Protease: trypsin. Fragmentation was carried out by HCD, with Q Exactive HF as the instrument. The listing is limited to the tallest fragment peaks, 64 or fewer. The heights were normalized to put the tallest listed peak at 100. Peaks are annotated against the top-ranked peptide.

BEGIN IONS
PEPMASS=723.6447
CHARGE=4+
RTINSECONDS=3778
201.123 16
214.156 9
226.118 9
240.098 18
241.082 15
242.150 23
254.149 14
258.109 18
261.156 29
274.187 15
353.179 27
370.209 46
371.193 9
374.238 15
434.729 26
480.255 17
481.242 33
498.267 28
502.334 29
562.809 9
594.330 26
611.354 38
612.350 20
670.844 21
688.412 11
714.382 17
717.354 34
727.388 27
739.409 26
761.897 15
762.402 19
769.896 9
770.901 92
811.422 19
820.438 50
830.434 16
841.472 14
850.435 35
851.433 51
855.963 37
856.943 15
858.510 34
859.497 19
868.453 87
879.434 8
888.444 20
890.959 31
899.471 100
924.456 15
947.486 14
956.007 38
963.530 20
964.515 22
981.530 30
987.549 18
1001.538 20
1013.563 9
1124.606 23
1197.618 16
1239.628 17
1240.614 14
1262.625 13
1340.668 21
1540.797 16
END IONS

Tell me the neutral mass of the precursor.
Computed: 2890.550 Da. Method: (m/z − 1.00728) × 4.

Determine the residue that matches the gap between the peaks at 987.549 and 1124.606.
It works out to 137.057, which fits histidine (H) (residue mass 137.059).

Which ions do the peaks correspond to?
| m/z | ion |
|---|---|
| 201.123 | internal LS |
| 214.156 | a2+ |
| 240.098 | internal QE-H2O |
| 242.150 | b2+ |
| 258.109 | internal QE |
| 261.156 | y2+ |
| 353.179 | b3-NH3+ |
| 370.209 | b3+ |
| 371.193 | internal LQE |
| 374.238 | y3+ |
| 480.255 | b4-H2O+ |
| 481.242 | b4-NH3+ |
| 498.267 | b4+ |
| 502.334 | y4+ |
| 562.809 | y10++ |
| 594.330 | b5-NH3+ |
| 611.354 | b5+ |
| 670.844 | y12++ |
| 727.388 | y13++ |
| 739.409 | b6+ |
| 761.897 | y14-H2O++ |
| 762.402 | y14-H2O++ iso1 |
| 770.901 | y14++ |
| 811.422 | y15-H2O++ |
| 820.438 | y15++ |
| 841.472 | y8-NH3+ |
| 850.435 | b7-H2O+ |
| 851.433 | b7-NH3+ |
| 855.963 | y16++ |
| 858.510 | y8+ |
| 868.453 | b7+ |
| 890.959 | y17-NH3++ |
| 899.471 | y17++ |
| 956.007 | y18++ |
| 963.530 | b8-H2O+ |
| 964.515 | b8-NH3+ |
| 981.530 | b8+ |
| 987.549 | y9+ |
| 1124.606 | y10+ |
| 1239.628 | y11+ |
| 1340.668 | y12+ |
| 1540.797 | y14+ |

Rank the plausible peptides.
1. QLQQLQELLSAVSLTDHEGLADKLNK (very high)

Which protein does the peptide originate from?
Autophagy-related protein 2 homolog A (ATG2A, Q2TAZ0), residues 293 to 318.

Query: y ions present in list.
y2, y3, y4, y8, y9, y10, y11, y12, y13, y14, y15, y16, y17 and y18.

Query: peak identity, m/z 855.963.
At m/z 855.963 the ion is y16++, which denotes the last 16 residues (AVSLTDHEGLADKLNK), charge 2+.

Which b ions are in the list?
b2, b3, b4, b5, b6, b7 and b8.